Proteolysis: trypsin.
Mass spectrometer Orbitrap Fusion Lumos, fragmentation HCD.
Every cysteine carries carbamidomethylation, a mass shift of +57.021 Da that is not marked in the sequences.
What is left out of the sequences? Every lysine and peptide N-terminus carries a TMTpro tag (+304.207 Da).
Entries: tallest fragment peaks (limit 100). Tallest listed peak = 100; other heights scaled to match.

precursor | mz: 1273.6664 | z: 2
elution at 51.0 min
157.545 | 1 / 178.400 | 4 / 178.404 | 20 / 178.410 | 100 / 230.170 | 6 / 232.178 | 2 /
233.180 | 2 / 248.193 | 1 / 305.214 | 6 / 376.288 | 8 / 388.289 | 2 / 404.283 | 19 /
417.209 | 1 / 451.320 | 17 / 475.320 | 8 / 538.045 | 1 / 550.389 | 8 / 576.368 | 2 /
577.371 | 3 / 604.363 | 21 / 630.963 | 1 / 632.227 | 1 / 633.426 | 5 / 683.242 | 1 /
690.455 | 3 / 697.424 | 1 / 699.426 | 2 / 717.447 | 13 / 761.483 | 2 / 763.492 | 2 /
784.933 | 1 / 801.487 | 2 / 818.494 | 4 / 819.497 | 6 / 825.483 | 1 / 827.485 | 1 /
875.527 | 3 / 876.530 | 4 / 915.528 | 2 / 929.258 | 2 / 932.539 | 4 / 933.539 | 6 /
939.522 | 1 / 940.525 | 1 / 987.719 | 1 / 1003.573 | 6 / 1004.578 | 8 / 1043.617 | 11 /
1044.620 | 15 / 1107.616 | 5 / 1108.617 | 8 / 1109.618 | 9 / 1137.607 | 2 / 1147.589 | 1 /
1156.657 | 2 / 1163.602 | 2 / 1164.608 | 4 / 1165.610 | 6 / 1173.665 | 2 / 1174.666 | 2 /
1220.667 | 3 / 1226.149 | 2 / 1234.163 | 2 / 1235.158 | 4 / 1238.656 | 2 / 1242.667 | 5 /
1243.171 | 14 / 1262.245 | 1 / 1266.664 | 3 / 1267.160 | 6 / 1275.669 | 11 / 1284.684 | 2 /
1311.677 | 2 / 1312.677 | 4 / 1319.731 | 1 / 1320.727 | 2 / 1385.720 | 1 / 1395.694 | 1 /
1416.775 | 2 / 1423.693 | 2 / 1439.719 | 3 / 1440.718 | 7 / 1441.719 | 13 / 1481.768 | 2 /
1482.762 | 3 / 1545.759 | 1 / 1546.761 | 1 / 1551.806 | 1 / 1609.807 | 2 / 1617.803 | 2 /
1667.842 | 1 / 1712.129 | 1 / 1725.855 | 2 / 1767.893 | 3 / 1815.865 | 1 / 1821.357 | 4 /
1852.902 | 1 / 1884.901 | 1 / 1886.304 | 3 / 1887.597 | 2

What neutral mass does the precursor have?
2545.318 Da, from (m/z − 1.00728) × 2.

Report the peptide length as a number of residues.
17 residues.

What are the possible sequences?
#1 VAEITNACFEPANQM[+15.9949]VK (prob. 0.99)

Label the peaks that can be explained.
* 604.363 = b3
* 404.283 = b1
* 451.320 = y1
* 1044.620 = y7-CH4SO 13C
* 717.447 = b4
* 1043.617 = y7-CH4SO
* 550.389 = y2
* 376.288 = a1
* 475.320 = b2
* 305.214 = whole tag
* 1003.573 = b7
* 1107.616 = y7
* 633.426 = y3-CH4SO
* 818.494 = b5
* 932.539 = b6
* 875.527 = y5-CH4SO
* 1439.719 = b10
* 1320.727 = y9-CH4SO 13C
* 576.368 = a3
* 761.483 = y4-CH4SO
* 1163.602 = b8
* 1319.731 = y9-CH4SO
* 940.525 = y5 13C
* 825.483 = y4
* 697.424 = y3
* 939.522 = y5

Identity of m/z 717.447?
m/z 717.447 is assigned as b4, that is, the first 4 residues (VAEI), charge 1+.

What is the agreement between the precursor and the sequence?
Expected m/z 1273.6656; deviation +0.7 ppm.